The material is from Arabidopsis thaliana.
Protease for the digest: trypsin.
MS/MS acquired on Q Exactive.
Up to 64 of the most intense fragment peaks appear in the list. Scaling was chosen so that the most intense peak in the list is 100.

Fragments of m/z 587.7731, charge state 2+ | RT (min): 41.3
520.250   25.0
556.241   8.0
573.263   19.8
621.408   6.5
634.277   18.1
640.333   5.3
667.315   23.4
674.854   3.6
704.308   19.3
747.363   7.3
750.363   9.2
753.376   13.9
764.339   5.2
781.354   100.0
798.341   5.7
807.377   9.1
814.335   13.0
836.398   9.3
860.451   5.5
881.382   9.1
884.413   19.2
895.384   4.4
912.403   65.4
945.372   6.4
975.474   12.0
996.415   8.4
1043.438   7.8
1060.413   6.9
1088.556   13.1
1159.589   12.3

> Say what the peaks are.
{"b5": 520.250, "internal PDVFN": 573.263, "b6": 667.315, "internal PDVFNM": 704.308, "b7-NH3": 764.339, "b7": 781.354, "b8-NH3": 895.384, "b8": 912.403, "b9": 1043.438}

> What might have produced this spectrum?
AHPDVFNMML
Est. probability: 0.99